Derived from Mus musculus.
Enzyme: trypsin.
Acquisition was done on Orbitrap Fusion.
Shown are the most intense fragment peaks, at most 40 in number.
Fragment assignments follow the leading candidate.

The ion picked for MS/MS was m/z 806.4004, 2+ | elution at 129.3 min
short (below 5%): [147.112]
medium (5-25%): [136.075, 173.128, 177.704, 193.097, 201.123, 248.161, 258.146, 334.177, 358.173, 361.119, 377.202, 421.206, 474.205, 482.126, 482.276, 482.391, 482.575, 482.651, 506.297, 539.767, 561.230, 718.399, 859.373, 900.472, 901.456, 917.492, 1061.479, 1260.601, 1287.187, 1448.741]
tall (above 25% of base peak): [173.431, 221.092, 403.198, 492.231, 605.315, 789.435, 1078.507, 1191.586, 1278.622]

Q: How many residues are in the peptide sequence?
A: It has 14 residues.

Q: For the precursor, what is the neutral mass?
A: The value is 1610.786 Da, the product of (m/z − 1.00728) and 2.

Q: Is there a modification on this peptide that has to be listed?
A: Yes - carboxymethylation on C6.

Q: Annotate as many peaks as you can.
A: {"Imm-Y": 136.08, "y1+": 147.11, "int(IS-CO)": 173.13, "a2+": 193.10, "int(IS)": 201.12, "b2+": 221.09, "y2+": 248.16, "int(GIS)": 258.15, "b3+": 334.18, "int(C[+58.0055]QA)": 361.12, "y3+": 377.20, "b4-H2O+": 403.20, "b4+": 421.21, "int(LC[+58.0055]QA)": 474.21, "y4+": 492.23, "y5+": 605.32, "y6+": 718.40, "y7+": 789.44, "y8-NH3+": 900.47, "y8+": 917.49, "y9-NH3+": 1061.48, "y9+": 1078.51, "y10+": 1191.59, "y11-H2O+": 1260.60, "y11+": 1278.62, "y13+": 1448.74}

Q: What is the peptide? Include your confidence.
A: YGISLC[+58.0055]QAILDETK, very strong, 99%

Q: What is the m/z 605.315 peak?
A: The annotation at m/z 605.315 is y5+, which stands for the last 5 residues (LDETK), charge 1+.

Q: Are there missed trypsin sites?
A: There are none.